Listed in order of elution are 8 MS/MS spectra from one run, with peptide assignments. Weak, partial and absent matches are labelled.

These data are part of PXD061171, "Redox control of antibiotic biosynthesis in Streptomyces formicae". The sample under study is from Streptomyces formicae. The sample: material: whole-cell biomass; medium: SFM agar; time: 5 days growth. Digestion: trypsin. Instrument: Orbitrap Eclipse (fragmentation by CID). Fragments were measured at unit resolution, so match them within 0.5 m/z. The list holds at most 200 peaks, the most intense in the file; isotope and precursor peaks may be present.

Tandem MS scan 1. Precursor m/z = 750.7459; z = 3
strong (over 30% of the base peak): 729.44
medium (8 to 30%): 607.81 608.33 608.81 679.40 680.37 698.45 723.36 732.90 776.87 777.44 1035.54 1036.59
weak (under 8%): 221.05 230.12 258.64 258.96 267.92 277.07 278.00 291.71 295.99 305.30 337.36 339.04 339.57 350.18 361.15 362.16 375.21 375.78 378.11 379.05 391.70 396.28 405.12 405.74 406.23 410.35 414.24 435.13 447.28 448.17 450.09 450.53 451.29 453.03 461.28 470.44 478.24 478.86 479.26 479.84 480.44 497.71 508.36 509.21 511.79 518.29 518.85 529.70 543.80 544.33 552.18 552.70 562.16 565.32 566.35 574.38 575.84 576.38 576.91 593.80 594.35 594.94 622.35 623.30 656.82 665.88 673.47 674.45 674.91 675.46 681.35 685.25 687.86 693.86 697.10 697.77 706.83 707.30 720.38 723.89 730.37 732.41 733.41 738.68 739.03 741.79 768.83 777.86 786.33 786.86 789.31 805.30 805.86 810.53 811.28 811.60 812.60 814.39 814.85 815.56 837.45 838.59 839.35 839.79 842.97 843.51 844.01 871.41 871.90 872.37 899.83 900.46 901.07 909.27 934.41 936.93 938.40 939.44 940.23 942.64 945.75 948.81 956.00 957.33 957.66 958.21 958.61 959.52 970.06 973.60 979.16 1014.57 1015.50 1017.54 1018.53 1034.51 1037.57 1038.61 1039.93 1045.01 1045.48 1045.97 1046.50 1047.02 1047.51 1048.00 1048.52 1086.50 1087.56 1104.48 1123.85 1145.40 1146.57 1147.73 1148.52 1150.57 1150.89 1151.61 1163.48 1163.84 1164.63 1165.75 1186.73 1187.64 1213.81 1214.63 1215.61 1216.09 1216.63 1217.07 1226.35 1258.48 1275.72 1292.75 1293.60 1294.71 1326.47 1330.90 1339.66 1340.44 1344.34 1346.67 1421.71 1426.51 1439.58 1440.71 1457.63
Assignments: 405.74 (b5++); 451.29 (y1); 479.26 (b6++); 508.36 (y2); 509.21 (y2 13C); 518.29 (y9++); 543.80 (b7++); 565.32 (y3); 566.35 (y3 13C); 574.38 (b3); 607.81 (b8++); 622.35 (y4); 623.30 (y4 13C); 673.47 (b4); 679.40 (y5); 680.37 (y5 13C); 706.83 (b10++); 720.38 (y12++); 732.41 (y6-H2O); 776.87 (b12-H2O++); 810.53 (b5); 814.39 (b13++); 837.45 (y7); 842.97 (b14++); 1035.54 (y9); 1036.59 (y9 13C); 1214.63 (b8); 1215.61 (b8 13C)
Best match: (+304.21)-GVIVHM(+15.99)EQPTSAGGGGK(+304.21) with an M+1 precursor
P(correct): 99%
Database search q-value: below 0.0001

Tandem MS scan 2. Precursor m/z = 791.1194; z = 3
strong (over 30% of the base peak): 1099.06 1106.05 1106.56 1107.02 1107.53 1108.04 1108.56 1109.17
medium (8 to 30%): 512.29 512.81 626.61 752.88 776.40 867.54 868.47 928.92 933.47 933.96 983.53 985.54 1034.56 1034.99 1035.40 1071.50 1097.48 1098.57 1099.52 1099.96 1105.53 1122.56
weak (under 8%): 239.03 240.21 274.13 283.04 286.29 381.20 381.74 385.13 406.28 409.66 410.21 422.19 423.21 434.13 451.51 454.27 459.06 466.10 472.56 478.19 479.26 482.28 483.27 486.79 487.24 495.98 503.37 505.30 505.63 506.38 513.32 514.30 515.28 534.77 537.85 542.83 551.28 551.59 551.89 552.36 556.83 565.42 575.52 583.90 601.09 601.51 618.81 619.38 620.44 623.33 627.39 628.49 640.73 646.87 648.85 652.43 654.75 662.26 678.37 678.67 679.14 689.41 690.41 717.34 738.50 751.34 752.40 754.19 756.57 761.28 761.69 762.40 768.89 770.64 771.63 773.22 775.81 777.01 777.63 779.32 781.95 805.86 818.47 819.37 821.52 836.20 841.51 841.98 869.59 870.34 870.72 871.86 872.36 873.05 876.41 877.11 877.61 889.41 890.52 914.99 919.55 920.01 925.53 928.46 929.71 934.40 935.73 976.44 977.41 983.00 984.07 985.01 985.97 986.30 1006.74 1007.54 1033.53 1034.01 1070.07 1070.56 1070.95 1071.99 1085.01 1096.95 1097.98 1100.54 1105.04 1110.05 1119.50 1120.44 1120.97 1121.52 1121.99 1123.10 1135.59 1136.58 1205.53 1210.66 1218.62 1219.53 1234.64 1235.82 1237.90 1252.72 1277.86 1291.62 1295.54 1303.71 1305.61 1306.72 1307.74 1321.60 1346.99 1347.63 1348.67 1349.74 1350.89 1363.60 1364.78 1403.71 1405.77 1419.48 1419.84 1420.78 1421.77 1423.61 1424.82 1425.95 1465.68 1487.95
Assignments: 406.28 (b1); 505.30 (b2); 512.29 (y9++); 515.28 (y4); 619.38 (b3); 626.61 (y11++); 690.41 (b4); 752.88 (b12++); 867.54 (y8); 889.41 (b7); 890.52 (b7 13C); 928.92 (b16++); 933.96 (y18++); 983.53 (y19++); 985.54 (b17++); 1034.99 (b18++); 1099.06 (b19++); 1119.50 (b9); 1347.63 (b11)
Best match: (+304.21)-TVNAAGATEVERPAALLVQR with an M+1 precursor
P(correct): 90%
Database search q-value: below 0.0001

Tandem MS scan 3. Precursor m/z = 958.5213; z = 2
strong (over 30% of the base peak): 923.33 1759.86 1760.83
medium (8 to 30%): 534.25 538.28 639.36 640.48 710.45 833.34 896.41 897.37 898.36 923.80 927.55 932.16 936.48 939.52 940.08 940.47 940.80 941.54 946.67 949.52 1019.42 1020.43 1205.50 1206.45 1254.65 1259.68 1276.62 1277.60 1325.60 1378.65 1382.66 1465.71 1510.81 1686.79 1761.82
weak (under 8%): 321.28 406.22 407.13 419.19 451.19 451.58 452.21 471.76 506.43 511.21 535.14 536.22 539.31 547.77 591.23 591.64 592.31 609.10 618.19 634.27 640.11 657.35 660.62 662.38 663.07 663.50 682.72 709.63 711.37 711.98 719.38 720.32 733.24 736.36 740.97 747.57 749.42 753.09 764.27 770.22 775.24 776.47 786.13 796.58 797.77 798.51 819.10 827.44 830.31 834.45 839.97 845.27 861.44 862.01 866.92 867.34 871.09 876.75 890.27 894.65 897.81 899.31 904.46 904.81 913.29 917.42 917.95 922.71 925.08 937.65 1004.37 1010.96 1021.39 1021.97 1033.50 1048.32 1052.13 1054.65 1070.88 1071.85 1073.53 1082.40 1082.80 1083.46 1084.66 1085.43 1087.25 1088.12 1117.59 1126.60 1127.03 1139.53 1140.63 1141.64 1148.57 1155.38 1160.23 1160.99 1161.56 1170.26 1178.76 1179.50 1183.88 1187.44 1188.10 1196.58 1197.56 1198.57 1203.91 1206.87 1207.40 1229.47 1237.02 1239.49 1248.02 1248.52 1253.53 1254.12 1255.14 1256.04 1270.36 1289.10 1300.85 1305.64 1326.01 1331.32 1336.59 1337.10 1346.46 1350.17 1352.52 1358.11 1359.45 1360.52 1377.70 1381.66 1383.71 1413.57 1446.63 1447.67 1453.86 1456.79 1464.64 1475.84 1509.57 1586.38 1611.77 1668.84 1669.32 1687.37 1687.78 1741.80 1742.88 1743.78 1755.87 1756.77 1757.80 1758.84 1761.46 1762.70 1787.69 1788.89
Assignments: 406.22 (b1); 407.13 (b1 13C); 451.19 (y1); 534.25 (b3); 535.14 (b3 13C); 538.28 (y2); 539.31 (y2 13C); 634.27 (a5); 639.36 (y3); 662.38 (b5); 710.45 (y4); 711.37 (y4 13C); 719.38 (b6); 776.47 (b7); 833.34 (b8); 896.41 (y5); 897.37 (y5 13C); 1019.42 (b9); 1139.53 (y7); 1179.50 (y8-NH3); 1196.58 (y8); 1205.50 (b10); 1206.45 (b10 13C); 1253.53 (y9); 1276.62 (b11); 1377.70 (b12); 1381.66 (y11); 1464.64 (b13)
Best match: (+304.21)-TGAGAGGGWWATSK(+304.21) with an M+1 precursor
P(correct): 99%
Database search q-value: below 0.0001

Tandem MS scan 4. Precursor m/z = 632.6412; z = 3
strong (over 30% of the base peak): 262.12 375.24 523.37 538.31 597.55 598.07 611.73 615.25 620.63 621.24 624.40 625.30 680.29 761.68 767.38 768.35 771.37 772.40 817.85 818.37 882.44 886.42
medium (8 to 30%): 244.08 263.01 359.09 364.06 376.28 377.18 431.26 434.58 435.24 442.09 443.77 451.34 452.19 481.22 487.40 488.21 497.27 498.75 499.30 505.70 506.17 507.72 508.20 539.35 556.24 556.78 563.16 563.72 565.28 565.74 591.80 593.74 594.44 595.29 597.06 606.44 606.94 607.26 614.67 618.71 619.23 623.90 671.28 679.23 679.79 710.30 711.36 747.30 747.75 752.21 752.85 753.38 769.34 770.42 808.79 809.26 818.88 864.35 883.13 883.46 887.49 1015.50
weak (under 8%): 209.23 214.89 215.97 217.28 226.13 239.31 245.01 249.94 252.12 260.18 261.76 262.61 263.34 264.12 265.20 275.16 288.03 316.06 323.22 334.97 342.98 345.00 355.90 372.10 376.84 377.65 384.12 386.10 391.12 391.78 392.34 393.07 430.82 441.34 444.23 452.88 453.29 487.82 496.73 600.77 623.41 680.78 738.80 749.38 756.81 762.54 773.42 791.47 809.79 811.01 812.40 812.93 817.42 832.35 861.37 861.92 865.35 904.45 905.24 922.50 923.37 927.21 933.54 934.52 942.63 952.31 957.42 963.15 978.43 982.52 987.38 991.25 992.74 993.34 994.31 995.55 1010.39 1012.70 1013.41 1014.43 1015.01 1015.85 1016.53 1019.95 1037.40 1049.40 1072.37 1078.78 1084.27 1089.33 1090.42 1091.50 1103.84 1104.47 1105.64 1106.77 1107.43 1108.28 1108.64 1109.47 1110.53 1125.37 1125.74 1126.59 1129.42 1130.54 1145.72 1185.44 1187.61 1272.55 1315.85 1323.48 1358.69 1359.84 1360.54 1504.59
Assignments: 262.12 (y2); 375.24 (y3); 376.28 (y3 13C); 452.19 (b1); 505.70 (y9++); 523.37 (b2); 538.31 (y4); 539.35 (y4 13C); 556.24 (b7-H2O++); 563.72 (y10++); 565.28 (b7++); 593.74 (b8++); 595.29 (y5); 606.44 (b3-H2O); 624.40 (b3); 625.30 (b3 13C); 680.29 (b10++); 710.30 (y6); 749.38 (y7-H2O); 761.68 (b11++); 767.38 (y7); 771.37 (b4); 772.40 (b4 13C); 818.37 (b12++); 861.37 (b13++); 864.35 (y8-H2O); 882.44 (y8); 886.42 (b5); 887.49 (b5 13C); 1010.39 (y9); 1014.43 (b6); 1272.55 (y11)
Best match: (+304.21)-FATFDQDGN(+0.98)GYISR
P(correct): 98%
Error: -0.2 ppm
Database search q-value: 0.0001

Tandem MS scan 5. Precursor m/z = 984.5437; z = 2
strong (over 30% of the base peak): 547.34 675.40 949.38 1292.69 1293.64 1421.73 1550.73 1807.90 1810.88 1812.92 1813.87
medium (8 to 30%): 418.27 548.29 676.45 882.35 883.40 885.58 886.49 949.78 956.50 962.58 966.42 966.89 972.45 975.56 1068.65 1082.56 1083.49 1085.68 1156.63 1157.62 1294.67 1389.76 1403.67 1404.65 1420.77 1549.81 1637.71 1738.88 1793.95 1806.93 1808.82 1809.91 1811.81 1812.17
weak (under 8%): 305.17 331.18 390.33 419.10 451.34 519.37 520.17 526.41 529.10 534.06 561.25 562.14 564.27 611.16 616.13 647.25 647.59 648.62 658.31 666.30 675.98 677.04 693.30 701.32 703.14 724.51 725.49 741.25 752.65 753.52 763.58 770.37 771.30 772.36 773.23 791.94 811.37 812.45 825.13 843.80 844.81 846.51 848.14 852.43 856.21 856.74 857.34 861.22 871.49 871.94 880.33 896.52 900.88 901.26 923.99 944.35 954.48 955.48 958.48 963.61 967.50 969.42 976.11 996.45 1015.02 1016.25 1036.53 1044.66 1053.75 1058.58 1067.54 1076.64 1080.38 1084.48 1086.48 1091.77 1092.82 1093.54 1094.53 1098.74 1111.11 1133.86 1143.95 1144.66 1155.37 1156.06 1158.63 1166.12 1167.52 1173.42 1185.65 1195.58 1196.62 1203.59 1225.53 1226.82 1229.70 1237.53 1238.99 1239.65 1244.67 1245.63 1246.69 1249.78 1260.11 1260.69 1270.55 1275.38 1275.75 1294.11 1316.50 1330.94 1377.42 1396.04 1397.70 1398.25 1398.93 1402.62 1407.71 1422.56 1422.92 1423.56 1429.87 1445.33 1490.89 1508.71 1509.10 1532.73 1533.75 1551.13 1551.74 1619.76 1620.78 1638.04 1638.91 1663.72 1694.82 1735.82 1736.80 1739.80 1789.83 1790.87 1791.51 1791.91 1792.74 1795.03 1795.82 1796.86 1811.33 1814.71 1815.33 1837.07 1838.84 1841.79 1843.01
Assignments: 331.18 (y3); 390.33 (a1); 418.27 (b1); 419.10 (b1 13C); 519.37 (a2); 547.34 (b2); 548.29 (b2 13C); 658.31 (b3-NH3); 675.40 (b3); 724.51 (y6); 772.36 (b4); 811.37 (y7); 882.35 (y8); 885.58 (b5); 954.48 (b6-H2O); 972.45 (b6); 1068.65 (b7-NH3); 1082.56 (y10); 1085.68 (b7); 1086.48 (b7 13C); 1156.63 (b8); 1195.58 (y11); 1292.69 (y12); 1389.76 (b10-NH3); 1403.67 (y13-NH3); 1420.77 (y13); 1490.89 (b11-NH3); 1532.73 (y14-NH3); 1533.75 (y14-NH3 13C); 1549.81 (y14); 1619.76 (b12-NH3); 1620.78 (b12-NH3 13C)
Best match: (+304.21)-LEQPLSLASYTEGVR with an M+1 precursor
P(correct): 98%
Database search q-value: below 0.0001

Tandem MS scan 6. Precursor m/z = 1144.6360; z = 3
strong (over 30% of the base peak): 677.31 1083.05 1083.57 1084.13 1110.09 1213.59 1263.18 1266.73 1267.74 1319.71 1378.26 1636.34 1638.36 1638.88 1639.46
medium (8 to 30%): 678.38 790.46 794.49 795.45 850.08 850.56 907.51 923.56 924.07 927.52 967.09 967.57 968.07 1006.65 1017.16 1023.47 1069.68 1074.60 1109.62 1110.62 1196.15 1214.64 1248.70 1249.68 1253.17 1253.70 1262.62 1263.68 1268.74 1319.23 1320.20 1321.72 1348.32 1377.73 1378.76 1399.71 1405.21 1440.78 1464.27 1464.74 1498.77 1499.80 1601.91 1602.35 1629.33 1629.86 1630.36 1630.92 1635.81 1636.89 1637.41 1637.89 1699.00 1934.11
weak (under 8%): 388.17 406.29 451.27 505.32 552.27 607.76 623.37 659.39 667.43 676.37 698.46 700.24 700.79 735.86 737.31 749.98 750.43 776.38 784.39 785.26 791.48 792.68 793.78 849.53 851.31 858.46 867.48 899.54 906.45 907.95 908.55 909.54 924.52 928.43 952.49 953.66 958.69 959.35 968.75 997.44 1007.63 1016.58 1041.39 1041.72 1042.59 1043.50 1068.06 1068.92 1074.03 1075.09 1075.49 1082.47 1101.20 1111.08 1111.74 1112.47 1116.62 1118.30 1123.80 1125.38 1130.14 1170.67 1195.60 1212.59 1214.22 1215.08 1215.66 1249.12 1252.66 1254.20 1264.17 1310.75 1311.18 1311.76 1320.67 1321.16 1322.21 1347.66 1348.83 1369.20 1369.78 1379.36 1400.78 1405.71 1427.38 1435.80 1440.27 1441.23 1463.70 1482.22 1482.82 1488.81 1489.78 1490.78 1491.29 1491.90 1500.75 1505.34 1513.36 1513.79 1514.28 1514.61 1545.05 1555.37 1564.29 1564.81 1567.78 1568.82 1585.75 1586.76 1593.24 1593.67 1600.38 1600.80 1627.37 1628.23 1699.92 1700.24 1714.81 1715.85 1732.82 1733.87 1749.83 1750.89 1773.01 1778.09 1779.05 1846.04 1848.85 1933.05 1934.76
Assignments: 406.29 (b1); 451.27 (y1); 505.32 (b2); 623.37 (y3); 659.39 (b4-H2O); 677.31 (b4); 678.38 (b4 13C); 790.46 (b5); 791.48 (b5 13C); 794.49 (y5); 795.45 (y5 13C); 850.08 (y10++); 907.51 (y6); 923.56 (y11++); 927.52 (b6); 928.43 (b6 13C); 967.57 (y12++); 1006.65 (y7); 1016.58 (y13++); 1042.59 (b7); 1074.60 (b14-H2O++); 1083.57 (b14++); 1110.09 (y14++); 1196.15 (y16++); 1213.59 (b16++); 1248.70 (y9-H2O); 1249.68 (y9-NH3); 1253.17 (y17++); 1263.18 (b17++); 1266.73 (y9); 1267.74 (y9 13C); 1319.71 (b18++); 1321.72 (y18++); 1348.32 (b19++); 1378.26 (y19++); 1405.21 (b20++); 1435.80 (y20++); 1440.78 (b21++); 1464.27 (y21++); 1491.29 (b22++); 1499.80 (b11); 1500.75 (b11 13C); 1513.79 (y22++); 1699.00 (y10); 1699.92 (y10 13C); 1846.04 (y11)
Best match: (+304.21)-TVGDIHN(+0.98)GDWVSFK(+304.21)PYVLGNATK(+304.21)
P(correct): 90%
Error: +4.5 ppm

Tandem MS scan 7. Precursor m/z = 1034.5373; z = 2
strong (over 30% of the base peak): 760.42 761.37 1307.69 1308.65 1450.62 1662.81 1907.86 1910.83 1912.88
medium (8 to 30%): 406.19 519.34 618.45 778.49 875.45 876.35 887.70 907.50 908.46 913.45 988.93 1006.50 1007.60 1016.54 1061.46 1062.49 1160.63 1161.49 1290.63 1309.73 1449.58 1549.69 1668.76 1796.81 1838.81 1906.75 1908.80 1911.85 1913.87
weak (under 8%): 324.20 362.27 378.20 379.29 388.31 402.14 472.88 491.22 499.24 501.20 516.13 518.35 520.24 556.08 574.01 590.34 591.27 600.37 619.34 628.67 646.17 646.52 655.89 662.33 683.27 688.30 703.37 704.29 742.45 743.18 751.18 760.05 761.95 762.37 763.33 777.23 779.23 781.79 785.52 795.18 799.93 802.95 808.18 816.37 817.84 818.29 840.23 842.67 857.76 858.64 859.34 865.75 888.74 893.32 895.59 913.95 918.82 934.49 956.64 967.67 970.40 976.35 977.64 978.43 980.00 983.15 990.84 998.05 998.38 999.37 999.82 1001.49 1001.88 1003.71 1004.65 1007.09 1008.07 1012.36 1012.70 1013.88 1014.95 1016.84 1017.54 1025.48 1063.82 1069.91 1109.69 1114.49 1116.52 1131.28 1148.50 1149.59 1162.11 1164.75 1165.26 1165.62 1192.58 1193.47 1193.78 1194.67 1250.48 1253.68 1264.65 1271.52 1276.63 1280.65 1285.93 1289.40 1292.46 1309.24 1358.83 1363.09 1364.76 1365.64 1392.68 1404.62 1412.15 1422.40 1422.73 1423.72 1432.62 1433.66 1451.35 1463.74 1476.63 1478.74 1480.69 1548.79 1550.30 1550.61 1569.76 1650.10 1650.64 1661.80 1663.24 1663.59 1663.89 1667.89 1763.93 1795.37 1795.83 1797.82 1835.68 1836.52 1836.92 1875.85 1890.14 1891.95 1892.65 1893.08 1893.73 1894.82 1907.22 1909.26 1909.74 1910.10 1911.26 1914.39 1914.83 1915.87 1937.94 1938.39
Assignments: 378.20 (a1); 406.19 (b1); 499.24 (y4); 519.34 (b2); 520.24 (b2 13C); 590.34 (a3); 618.45 (b3); 619.34 (b3 13C); 703.37 (y6); 704.29 (y6 13C); 742.45 (y7-H2O); 760.42 (y7); 778.49 (b4); 875.45 (y8); 907.50 (b5); 908.46 (b5 13C); 1006.50 (b6); 1061.46 (y9); 1160.63 (y10); 1192.58 (b7); 1290.63 (b8-NH3); 1307.69 (b8); 1364.76 (b9); 1449.58 (y12); 1548.79 (y13); 1661.80 (y14); 1667.89 (b12); 1795.83 (b13)
Best match: (+304.21)-TLVC(+57.02)EVWDGGFVQPR with an M+1 precursor
P(correct): 99%
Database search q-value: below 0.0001

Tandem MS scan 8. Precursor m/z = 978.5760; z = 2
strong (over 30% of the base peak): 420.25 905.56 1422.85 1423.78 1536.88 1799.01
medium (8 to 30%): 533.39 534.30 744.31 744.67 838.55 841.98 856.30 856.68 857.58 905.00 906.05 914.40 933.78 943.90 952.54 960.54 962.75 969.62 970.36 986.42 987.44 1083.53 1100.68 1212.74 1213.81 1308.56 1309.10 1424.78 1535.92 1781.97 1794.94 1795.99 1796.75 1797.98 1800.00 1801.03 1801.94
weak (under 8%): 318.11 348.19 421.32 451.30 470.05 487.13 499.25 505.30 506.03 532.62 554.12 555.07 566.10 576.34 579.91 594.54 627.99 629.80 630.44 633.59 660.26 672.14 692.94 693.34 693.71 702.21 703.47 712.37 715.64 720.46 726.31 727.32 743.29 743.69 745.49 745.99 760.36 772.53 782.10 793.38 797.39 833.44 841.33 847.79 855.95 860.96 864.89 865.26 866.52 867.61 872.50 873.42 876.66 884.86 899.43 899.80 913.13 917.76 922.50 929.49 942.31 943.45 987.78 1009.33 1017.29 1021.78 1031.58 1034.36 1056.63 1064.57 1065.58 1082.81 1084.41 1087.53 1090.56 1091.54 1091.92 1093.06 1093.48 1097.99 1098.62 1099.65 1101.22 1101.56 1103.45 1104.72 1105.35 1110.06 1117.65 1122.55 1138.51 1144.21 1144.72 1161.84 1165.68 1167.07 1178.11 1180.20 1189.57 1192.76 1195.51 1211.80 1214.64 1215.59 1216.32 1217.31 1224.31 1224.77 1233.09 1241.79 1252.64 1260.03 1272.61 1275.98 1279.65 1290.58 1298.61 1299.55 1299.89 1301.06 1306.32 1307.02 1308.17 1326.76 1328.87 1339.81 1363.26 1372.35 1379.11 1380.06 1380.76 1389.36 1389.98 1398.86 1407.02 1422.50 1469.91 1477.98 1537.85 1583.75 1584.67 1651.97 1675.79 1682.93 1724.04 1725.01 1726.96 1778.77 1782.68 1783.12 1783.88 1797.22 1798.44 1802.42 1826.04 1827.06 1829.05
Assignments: 420.25 (b1); 421.32 (b1 13C); 505.30 (a2); 533.39 (b2); 534.30 (b2 13C); 630.44 (b3); 744.67 (y6); 745.49 (y6 13C); 838.55 (b5-H2O); 856.68 (b5); 873.42 (y7); 1083.53 (b7 or y9-NH3); 1100.68 (y9); 1212.74 (b8); 1326.76 (y11); 1398.86 (b9); 1423.78 (y12); 1424.78 (y12 13C); 1469.91 (b10); 1536.88 (y13); 1537.85 (y13 13C); 1682.93 (b12); 1781.97 (b13)
Best match: (+304.21)-DLPLLINQ(+0.98)WANVVR
P(correct): 70%
Also possible: (+304.21)-DLPLLIN(+0.98)QWANVVR 20%